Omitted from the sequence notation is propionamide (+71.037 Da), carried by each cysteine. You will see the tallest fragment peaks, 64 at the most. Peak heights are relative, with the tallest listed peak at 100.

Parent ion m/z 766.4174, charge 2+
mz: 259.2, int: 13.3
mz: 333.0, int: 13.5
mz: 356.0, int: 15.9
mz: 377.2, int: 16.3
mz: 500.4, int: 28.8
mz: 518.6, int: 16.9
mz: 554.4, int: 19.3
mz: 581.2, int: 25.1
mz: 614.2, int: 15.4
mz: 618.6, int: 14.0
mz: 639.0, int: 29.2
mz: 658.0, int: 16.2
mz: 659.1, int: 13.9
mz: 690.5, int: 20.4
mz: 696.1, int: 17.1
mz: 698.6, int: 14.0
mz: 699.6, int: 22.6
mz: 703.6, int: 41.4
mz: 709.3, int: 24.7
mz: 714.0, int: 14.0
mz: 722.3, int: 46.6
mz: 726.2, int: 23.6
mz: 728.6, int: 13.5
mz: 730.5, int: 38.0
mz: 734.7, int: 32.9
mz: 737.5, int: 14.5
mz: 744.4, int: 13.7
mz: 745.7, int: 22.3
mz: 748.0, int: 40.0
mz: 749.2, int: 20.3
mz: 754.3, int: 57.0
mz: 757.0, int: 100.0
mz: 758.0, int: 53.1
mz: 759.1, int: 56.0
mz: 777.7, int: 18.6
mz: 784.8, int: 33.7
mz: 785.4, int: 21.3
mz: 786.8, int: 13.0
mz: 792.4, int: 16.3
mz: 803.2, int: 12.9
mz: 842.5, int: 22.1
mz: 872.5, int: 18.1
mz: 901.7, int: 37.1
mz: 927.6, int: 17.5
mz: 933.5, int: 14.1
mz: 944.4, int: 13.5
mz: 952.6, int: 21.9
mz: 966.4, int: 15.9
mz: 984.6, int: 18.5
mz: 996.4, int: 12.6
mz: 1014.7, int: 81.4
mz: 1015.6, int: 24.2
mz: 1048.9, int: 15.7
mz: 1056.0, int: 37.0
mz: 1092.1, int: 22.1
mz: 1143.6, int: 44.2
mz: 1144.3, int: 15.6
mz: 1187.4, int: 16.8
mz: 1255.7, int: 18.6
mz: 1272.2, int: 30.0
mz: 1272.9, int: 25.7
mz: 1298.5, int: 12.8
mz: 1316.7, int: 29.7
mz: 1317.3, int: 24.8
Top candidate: SKEESLQVIEEKI
Est. probability: 98%
Molecular formula: C66H114N16O25
Error: +4.0 ppm
Intensity explained: 26%
Bonds covered: 5 of 12
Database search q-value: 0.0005
Species: Eubacterium maltosivorans
Stretches of unproven order: S1-K2, E3-Q7, E11-I13
Peaks accounted for: 730.5 [y6], 1316.7 [y11], 901.7 [b8], 1014.7 [b9], 1143.6 [b10], 500.4 [y4-H2O], 785.4 [b7-NH3], 1255.7 [b11-NH3], 757.0 [precursor-H2O^2], 1015.6 [b9 isotope]

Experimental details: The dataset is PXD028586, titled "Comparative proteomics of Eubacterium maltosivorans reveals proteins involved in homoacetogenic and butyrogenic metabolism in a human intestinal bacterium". The sample was taken from Eubacterium maltosivorans. Experimental condition: material: cells; time: late exponential phase. Proteolytic enzyme: trypsin. Data were collected with CID fragmentation on LTQ Orbitrap. Expect fragment mass errors of up to 0.5 m/z.